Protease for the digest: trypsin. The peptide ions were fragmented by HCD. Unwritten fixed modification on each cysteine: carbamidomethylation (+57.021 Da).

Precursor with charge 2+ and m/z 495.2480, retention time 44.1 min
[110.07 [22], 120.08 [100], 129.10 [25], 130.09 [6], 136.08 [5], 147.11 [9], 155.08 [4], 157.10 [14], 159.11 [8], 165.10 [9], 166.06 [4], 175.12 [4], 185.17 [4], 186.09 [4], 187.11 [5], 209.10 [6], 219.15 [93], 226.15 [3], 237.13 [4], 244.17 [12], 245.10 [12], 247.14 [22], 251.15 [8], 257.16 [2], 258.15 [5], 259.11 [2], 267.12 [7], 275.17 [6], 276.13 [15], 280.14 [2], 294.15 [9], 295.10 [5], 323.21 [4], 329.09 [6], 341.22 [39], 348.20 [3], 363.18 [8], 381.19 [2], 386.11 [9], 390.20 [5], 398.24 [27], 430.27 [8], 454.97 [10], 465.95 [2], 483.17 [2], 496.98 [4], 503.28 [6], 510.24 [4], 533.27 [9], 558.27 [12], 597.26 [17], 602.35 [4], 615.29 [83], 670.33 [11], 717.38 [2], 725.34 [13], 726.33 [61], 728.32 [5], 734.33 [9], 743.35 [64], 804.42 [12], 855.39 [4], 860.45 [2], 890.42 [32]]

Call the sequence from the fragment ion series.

With a charge of 2+, the precursor at m/z 495.2480 amounts to 988.481 Da as a neutral molecule.

y ladder (C-terminus first), start = water + proton (19.018):
y1 147.11: +128.09 = K
y2 244.17: +97.06 = P
y3 341.22: +97.05 = P
y4 398.24: +57.02 = G
y5 558.27: +160.03 = C(+57.02)
y6 615.29: +57.02 = G
y7 743.35: +128.06 = Q
y8 890.42: +147.07 = F
Whole peptide (MH+) minus the last y ion: 99.07 = V

The matching sequence is VFQGCGPPK, which has a calculated mass of 988.480 Da.

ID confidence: near certain, 99%
Explained peaks: 120.08 (imm. F), 129.10 (y1-18), 130.09 (y1-17), 147.11 (y1), 155.08 (GP internal), 186.09 (QG internal), 219.15 (a2), 226.15 (y2-18), 244.17 (y2), 247.14 (b2), 276.13 (FQ internal), 323.21 (y3-18), 341.22 (y3), 398.24 (y4), 558.27 (y5), 615.29 (y6), 726.33 (y7-17), 728.32 (b7-18), 743.35 (y7), 890.42 (y8)